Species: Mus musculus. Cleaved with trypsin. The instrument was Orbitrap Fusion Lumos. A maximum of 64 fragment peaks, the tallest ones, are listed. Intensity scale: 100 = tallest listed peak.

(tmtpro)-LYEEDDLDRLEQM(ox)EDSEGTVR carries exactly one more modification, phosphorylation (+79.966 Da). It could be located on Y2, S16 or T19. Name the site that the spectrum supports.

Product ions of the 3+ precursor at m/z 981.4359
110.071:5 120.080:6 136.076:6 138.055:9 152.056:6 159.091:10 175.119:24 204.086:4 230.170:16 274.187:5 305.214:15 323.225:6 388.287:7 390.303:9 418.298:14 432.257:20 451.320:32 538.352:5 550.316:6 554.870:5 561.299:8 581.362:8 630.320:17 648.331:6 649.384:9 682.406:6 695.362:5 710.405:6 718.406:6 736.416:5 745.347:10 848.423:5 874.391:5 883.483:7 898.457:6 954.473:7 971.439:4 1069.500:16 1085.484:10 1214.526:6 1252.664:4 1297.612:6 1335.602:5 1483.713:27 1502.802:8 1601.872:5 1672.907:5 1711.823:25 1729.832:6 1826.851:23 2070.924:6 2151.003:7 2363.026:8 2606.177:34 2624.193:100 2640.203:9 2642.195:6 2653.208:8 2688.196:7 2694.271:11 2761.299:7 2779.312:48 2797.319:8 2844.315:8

Position of the modification: S16. Written out: (tmtpro)-LYEEDDLDRLEQM(ox)EDS(ph)EGTVR. On the basis of y(4) at 432.257 and y(5) at 561.299, the site that fits is S16, not T19. S16, not Y2, is consistent with b(2) at 581.362, b(5) at 954.473 and b(6) at 1069.500.

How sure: 0.99
Annotation:
136.076,Imm-Y
175.119,y(1)
274.187,y(2)
305.214,tag ion
390.303,a(1)
418.298,b(1)
432.257,y(4)
561.299,y(5)
581.362,b(2)
630.320,y(6)-H3PO4
682.406,a(3)
710.405,b(3)
745.347,y(7)-H3PO4
848.423,b(11)++
874.391,y(8)-H3PO4
954.473,b(5)
1069.500,b(6)
1297.612,b(8)
1335.602,b(20)-H3PO4++
2151.003,b(15)-CH4SO